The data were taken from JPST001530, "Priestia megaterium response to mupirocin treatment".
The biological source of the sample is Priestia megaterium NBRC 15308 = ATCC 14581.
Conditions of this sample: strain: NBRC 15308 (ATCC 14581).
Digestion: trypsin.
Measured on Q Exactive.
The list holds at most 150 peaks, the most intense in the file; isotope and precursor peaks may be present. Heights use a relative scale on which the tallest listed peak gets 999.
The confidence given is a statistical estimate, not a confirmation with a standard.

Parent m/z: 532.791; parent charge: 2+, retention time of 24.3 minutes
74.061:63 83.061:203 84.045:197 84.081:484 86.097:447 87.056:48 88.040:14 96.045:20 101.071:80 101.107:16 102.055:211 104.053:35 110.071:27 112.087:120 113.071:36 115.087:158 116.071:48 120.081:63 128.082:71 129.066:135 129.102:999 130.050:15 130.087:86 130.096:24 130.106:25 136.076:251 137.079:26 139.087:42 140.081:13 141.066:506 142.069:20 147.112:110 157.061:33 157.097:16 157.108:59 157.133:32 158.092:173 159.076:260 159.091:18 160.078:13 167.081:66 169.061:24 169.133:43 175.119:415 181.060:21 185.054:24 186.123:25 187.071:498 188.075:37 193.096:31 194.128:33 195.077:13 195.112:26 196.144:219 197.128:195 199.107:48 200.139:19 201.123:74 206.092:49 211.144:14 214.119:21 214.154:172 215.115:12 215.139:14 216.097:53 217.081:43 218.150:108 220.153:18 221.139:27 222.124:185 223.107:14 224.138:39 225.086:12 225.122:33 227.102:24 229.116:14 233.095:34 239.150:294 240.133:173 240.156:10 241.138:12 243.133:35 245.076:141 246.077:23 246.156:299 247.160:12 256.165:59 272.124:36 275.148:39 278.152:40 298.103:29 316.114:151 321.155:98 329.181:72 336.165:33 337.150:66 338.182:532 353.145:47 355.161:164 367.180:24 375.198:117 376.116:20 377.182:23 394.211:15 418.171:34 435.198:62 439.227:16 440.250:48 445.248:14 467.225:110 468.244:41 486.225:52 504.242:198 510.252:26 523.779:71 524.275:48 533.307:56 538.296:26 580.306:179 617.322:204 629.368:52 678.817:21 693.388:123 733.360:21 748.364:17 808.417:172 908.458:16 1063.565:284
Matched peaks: [(175.119, "y1+"), (338.182, "y2+"), (467.225, "y3+"), (580.306, "y4+"), (693.388, "y5+"), (808.417, "y6+"), (157.108, "y1-H2O+"), (158.092, "y1-NH3+"), (321.155, "y2-NH3+"), (239.150, "b2-H2O+"), (240.133, "b2-NH3+"), (355.161, "b3-NH3+"), (468.244, "b4-NH3+"), (101.071, "a1+"), (523.779, "precursor-H2O++"), (84.045, "immonium E-H2O"), (84.081, "immonium K-NH3"), (86.097, "immonium L/I"), (88.040, "immonium D"), (101.107, "immonium K"), (102.055, "immonium E"), (112.087, "immonium R-NH3"), (136.076, "immonium Y"), (137.079, "immonium Y M+1"), (240.156, "b2-H2O+ M+1"), (241.138, "b2-NH3+ M+1")]
Proposed peptides:
* QKDILEYR | 99%
PTMs: none
Chemical formula: C47H77N13O15
Calculated mass: 1063.5662 Da
Intensity explained: 36%
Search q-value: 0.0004
Source protein: Succinate--CoA ligase [ADP-forming] subunit beta (sucC, A0A0B6AYZ8)
Taxon: Priestia megaterium
Order not shown by the fragments: Q1-K2
Probably co-isolated: ADEMIEEAR (2+, m/z 532.24): b2+ 187.071, y2+ 246.156, b3+ 316.114, y3+ 375.198, y4+ 504.242, y5+ 617.322, y6+ 748.364